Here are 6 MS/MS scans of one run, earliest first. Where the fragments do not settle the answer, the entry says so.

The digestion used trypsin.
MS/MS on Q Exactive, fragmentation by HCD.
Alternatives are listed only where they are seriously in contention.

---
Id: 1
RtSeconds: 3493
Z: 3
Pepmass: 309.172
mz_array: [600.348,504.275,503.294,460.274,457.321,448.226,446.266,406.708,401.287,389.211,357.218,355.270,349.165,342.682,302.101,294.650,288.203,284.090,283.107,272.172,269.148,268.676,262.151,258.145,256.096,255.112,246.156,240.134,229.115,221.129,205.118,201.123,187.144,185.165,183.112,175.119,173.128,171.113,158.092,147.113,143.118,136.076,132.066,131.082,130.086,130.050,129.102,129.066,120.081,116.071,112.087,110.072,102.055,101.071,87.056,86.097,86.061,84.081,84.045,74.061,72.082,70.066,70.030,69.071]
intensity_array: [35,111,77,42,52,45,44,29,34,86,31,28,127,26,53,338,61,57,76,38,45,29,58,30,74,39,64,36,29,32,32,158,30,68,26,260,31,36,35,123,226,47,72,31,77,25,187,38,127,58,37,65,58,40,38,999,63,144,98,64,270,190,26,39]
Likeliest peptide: IGAFHQPR
Conf.: 0.90
Next best: -
Share of listed intensity explained: 40% | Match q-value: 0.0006 | Peptide ends: one end was not made by the enzyme
Assignments: y1 (175.119), y2 (272.172), y4++ (269.148), y5++ (342.682), y7++ (406.708), b2 (171.113), y1-NH3 (158.092), a2 (143.118), imm(P) (70.066), imm(Q-NH3) (84.045), imm(L/I) (86.097), imm(Q) (101.071), imm(H) (110.072), imm(R-NH3) (112.087), imm(F) (120.081)

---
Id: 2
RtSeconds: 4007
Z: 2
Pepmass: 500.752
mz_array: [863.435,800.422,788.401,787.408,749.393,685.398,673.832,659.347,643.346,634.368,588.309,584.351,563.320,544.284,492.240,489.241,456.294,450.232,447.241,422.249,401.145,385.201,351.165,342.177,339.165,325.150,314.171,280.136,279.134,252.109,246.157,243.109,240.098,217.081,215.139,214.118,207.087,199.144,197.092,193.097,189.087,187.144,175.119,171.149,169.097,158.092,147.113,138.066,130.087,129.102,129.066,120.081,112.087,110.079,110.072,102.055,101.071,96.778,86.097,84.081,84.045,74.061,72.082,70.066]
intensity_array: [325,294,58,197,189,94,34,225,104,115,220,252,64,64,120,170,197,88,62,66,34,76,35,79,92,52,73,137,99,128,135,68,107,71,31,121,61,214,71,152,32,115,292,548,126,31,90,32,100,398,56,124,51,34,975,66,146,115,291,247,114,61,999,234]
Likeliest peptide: HNDALQFR
Conf.: 0.95
Next best: -
Share of listed intensity explained: 29% | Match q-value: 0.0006 | Peptide ends: one end was not made by the enzyme
Assignments: y1 (175.119), y5 (634.368), y6 (749.393), y7 (863.435), b2 (252.109), y1-NH3 (158.092), precursor-NH3++ (492.240), imm(Q-NH3) (84.045), imm(L/I) (86.097), imm(Q) (101.071), imm(H) (110.072), imm(R-NH3) (112.087), imm(F) (120.081)

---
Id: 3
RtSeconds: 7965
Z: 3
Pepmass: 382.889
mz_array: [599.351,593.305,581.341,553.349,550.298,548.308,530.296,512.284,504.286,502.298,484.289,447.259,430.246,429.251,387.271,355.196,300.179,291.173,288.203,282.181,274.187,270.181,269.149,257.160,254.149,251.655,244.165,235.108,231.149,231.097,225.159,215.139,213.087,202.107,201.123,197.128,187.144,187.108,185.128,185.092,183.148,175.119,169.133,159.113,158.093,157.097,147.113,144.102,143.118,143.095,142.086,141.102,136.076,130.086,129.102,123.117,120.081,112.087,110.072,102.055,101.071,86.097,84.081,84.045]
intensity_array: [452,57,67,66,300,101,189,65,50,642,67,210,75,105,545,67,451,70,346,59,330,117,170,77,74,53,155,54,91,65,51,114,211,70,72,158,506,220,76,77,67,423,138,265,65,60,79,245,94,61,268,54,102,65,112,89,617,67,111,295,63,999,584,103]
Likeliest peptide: K[+58.0055]LFTPDLVR
Conf.: 0.70
Next best: -
Assignments: y1 (175.119), y2 (274.187), y3 (387.271), y4 (502.298), y4++ (251.655), y5 (599.351), y5++ (300.179), b3 (447.259), b4 (548.308), y1-NH3 (158.093), y2-NH3 (257.160), y4-H2O (484.289), y5-H2O (581.341), y5-H2O++ (291.173), b2-H2O (282.181), b2-NH3++ (142.086), b3-H2O (429.251), b4-H2O (530.296), a1 (159.113), int PD-CO (185.092), int PD (213.087), imm(L/I) (86.097), imm(R-NH3) (112.087), imm(F) (120.081)

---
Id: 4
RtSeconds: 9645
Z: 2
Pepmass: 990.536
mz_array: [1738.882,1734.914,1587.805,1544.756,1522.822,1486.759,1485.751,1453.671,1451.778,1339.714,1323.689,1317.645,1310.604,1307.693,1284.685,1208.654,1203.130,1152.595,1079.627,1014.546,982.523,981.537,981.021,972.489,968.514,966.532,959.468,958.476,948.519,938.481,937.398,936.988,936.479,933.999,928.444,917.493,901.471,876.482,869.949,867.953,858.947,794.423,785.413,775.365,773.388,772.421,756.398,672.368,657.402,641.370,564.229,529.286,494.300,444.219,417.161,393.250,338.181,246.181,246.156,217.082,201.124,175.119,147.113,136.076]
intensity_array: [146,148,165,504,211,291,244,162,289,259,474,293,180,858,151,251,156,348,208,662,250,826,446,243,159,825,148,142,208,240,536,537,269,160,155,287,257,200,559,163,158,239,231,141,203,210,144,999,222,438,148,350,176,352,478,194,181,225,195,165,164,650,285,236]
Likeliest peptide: LKSE[+14.0157]GKDELPLDFTFVK
Conf.: 0.45
Next best: LKSEGK[+14.0157]DELPLDFTFVK, probability 0.30
The fragments leave the site open.
Assignments for the leading candidate: y1 (147.113), y2 (246.181), y3 (393.250), y4 (494.300), y5 (641.370), y6 (756.398), y8 (966.532), y9 (1079.627), y10 (1208.654), y11 (1323.689), y12 (1451.778), y15 (1738.882), y15++ (869.949), y16++ (933.999), b5 (529.286), b6 (657.402), b7 (772.421), b8 (901.471), b9 (1014.546), b12 (1339.714), b13 (1486.759), b14 (1587.805), b14++ (794.423), b15 (1734.914), b15++ (867.953), b16++ (917.493), y8-H2O (948.519), b14-H2O++ (785.413), b15-H2O++ (858.947), precursor-H2O++ (981.537)

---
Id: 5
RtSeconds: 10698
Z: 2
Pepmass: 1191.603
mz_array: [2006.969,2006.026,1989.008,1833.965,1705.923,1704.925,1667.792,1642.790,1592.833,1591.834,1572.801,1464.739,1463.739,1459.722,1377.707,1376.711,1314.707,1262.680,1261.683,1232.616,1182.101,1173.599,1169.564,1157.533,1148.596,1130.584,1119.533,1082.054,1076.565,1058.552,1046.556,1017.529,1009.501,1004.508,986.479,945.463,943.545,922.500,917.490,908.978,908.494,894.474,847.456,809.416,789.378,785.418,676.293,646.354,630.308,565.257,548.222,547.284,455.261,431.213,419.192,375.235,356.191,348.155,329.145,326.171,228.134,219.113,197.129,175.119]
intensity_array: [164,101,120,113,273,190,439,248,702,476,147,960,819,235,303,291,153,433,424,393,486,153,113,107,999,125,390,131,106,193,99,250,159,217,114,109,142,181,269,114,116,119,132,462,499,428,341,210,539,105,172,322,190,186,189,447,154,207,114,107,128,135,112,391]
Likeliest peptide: AFEAEQLKDELPDIYVGDTVK via the M+2 peak
Conf.: 0.99
Next best: -
Share of listed intensity explained: 38%
Assignments: y8 (894.474), y9 (1009.501), y13 (1463.739), y14 (1591.834), y15 (1704.925), b2 (219.113), b3 (348.155), b4 (419.192), b5 (548.222), b6 (676.293), b7 (789.378), b8 (917.490), b18++ (1017.529), y16-NH3++ (908.494), precursor-NH3++ (1182.101), int LPD (326.171), int AEQ (329.145), y13 M+1 (1464.739), y14 M+1 (1592.833), y15 M+1 (1705.923)

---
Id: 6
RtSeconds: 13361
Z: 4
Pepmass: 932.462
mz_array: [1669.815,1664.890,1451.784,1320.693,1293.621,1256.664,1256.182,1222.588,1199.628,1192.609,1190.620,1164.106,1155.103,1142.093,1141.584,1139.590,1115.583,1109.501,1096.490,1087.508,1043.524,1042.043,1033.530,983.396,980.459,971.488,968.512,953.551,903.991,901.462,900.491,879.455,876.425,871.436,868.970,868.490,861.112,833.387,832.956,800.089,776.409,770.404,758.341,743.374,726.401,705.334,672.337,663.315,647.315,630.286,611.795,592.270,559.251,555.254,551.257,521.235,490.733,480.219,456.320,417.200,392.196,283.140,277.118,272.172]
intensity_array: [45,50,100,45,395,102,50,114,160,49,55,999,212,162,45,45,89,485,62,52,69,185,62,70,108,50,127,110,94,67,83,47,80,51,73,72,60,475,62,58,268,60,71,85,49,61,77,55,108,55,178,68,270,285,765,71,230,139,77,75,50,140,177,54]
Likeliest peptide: HNEVAPGQFEIAPYFEAANVATDH[+57.0215]QQLTMTVLK
Conf.: 0.20
Next best: HNEVAPGQFEIAPYFEAANVATDHQQLTM[+57.0215]TVLK, probability 0.05
The fragments leave the site open.
Assignments for the leading candidate: b4 (480.219), b5 (551.257), b7 (705.334), b8 (833.387), b8++ (417.200), b9 (980.459), b9++ (490.733), b10 (1109.501), b10++ (555.254), b11 (1222.588), b11++ (611.795), b12 (1293.621), b12++ (647.315), int FE (277.118), int PGQ (283.140), int PGQFE (559.251), int PGQFEI (672.337)